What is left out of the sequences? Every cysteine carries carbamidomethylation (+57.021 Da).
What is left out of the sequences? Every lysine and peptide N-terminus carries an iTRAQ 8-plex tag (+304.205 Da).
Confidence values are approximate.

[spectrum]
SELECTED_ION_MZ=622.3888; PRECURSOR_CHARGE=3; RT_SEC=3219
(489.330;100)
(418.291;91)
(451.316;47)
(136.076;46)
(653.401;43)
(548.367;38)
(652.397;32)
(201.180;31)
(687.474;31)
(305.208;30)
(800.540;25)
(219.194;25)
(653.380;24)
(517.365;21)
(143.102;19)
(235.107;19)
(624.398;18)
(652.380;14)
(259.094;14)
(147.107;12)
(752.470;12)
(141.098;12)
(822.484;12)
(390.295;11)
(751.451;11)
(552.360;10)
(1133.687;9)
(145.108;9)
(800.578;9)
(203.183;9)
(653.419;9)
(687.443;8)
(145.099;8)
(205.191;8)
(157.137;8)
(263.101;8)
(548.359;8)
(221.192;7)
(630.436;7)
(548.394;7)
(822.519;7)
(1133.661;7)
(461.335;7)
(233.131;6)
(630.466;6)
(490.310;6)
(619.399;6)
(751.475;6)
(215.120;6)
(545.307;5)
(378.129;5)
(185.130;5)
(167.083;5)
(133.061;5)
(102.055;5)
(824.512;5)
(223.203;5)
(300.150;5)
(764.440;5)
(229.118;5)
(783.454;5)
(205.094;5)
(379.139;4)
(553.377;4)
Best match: IVLGLFGEIAPK
Conf.: 0.99
Error: -10.8 ppm | Explained intensity: 29% | Backbone bonds with an ion: 9 of 11 | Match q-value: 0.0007
Assignments: {"immonium E": 102.055, "a1": 390.295, "b1": 418.291, "y1": 451.316, "b2": 517.365, "y2": 548.367, "y3": 619.399, "b3": 630.436, "b4": 687.474, "b5": 800.540, "b8": 1133.687}

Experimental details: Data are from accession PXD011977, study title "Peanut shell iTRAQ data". The specimen is from Arachis hypogaea. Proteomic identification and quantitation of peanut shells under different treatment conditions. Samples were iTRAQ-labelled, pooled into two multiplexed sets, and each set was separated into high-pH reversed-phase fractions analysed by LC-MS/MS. The sample: run type: fraction series; material: shell; extract: high-pH reversed-phase peptide fraction; itraq channels: mixed treatment conditions. Proteins were proteolysed with trypsin. Data acquired on TripleTOF 5600.